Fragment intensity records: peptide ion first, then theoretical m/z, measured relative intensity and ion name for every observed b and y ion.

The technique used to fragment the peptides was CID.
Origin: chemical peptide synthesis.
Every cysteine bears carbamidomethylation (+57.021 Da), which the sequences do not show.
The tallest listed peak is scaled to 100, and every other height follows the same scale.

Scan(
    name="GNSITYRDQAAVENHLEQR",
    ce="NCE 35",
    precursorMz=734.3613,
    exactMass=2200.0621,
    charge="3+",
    mass=[259.104,273.156,303.178,341.685,372.188,398.707,432.220,454.217,463.228,473.235,512.762,518.246,545.304,548.281,553.765,583.799,589.283,636.299,638.818,647.829,682.363,703.339,705.342,760.360,783.393,792.400,796.406,828.890,864.924,885.432,907.427,915.448,925.449,949.953,971.990,1013.982,1015.506,1024.517,1035.485,1072.528,1095.554,1106.522,1166.591,1177.560,1276.628,1294.650,1405.671,1519.714],
    int=[5.9,3.9,31.4,13.7,3.9,5.9,19.6,11.8,5.9,7.8,11.8,7.8,56.9,13.7,5.9,11.8,15.7,3.9,13.7,15.7,39.2,43.1,23.5,3.9,9.8,9.8,41.2,21.6,23.5,43.1,39.2,68.6,64.7,100.0,9.8,17.7,41.2,27.4,5.9,5.9,13.7,9.8,5.9,25.5,11.8,2.0,9.8,5.9],
    ann=["b3","y4^2","y2","y5^2","b4","y6^2","y3","b8^2","y7^2","b5","y8^2","b9^2","y4","y9^2","b10^2","y10^2","b11^2","b6","b12^2","y11^2","y5","b13^2","y12^2","b14^2","y13^2","b7","y6","b15^2","y14^2","b16^2","b8","y15^2","y7","b17^2","y16^2","b18^2","y17^2","y8","b9","y18^2","y9","b10","y10","b11","b12","y11","b13","b14"]
)

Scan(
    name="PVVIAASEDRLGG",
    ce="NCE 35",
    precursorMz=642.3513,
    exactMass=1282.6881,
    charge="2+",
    mass=[197.128,246.145,296.197,367.177,402.246,409.281,438.215,480.318,494.757,517.273,519.783,544.291,551.355,576.325,593.825,604.835,646.315,733.348,767.430,804.385,875.422,882.457,988.506,1038.558,1087.574,1151.642,1186.643],
    int=[16.0,3.0,43.0,9.0,10.0,27.0,10.0,37.0,2.0,27.0,45.0,3.0,39.0,38.0,2.0,29.0,4.0,71.0,8.0,100.0,98.0,7.0,53.0,24.0,45.0,2.0,2.0],
    ann=["b2","y3","b3","y7^2","y4","b4","y9^2","b5","y10^2","y5","b10^2","y11^2","b6","b11^2","y12^2","b12^2","y6","y7","b8","y8","y9","b9","y10","b10","y11","b11","y12"]
)

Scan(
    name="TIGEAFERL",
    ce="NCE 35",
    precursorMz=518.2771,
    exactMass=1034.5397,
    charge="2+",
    mass=[215.139,272.160,288.203,401.203,411.211,417.246,452.730,467.753,472.240,564.314,619.309,635.351,748.351,764.394,821.415,904.452],
    int=[24.0,2.0,4.0,8.0,3.0,6.0,21.0,2.0,5.0,16.0,2.0,19.0,1.0,4.0,100.0,2.0],
    ann=["b2","b3","y2","b4","y7^2","y3","b8^2","y8^2","b5","y4","b6","y5","b7","y6","y7","b8"]
)

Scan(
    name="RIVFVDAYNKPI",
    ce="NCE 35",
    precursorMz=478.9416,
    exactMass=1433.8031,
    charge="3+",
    mass=[135.600,185.134,229.155,270.192,308.202,317.682,353.200,357.250,365.716,369.261,401.235,410.714,460.248,471.293,482.766,516.329,539.788,603.835,615.398,634.356,639.858,652.362,705.393,730.425,801.462,820.420,964.525,1078.568],
    int=[2.0,6.0,26.0,1.0,22.0,29.0,42.0,17.0,16.0,16.0,73.0,44.0,55.0,72.0,2.0,41.0,13.0,100.0,45.0,92.0,2.0,23.0,17.0,48.0,35.0,20.0,2.0,4.0],
    ann=["b2^2","b3^2","y2","b2","b5^2","y5^2","y6^2","y3","b6^2","b3","b7^2","y7^2","y8^2","y4","b8^2","b4","b9^2","b10^2","b5","y5","y11^2","b11^2","y6","b6","b7","y7","b8","b9"]
)

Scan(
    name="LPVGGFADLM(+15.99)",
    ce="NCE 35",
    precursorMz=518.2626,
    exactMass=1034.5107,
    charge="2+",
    mass=[166.053,211.144,279.137,310.213,367.234,394.164,424.255,465.201,571.324,612.270,642.361,669.291,726.313,757.388,870.472],
    int=[37.0,3.0,28.0,14.0,2.0,23.0,5.0,17.0,18.0,5.0,24.0,2.0,15.0,36.0,100.0],
    ann=["y1","b2","y2","b3","b4","y3","b5","y4","b6","y5","b7","y6","y7","b8","b9"]
)

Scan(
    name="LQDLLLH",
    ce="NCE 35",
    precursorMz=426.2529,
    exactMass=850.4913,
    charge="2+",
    mass=[156.077,242.150,269.161,357.177,369.711,382.245,470.261,495.329,583.345,610.356,696.429,738.414],
    int=[6.0,37.0,5.0,8.0,7.0,7.0,3.0,9.0,2.0,100.0,2.0,6.0],
    ann=["y1","b2","y2","b3","y6^2","y3","b4","y4","b5","y5","b6","y6"]
)

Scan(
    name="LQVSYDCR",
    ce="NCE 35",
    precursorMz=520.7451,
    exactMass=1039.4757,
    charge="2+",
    mass=[175.119,242.150,335.150,341.218,400.174,428.250,450.177,464.203,591.314,613.240,700.272,706.341,799.340,866.371],
    int=[2.0,49.0,17.0,21.0,1.0,3.0,6.0,4.0,2.0,9.0,52.0,11.0,100.0,2.0],
    ann=["y1","b2","y2","b3","y6^2","b4","y3","y7^2","b5","y4","y5","b6","y6","b7"]
)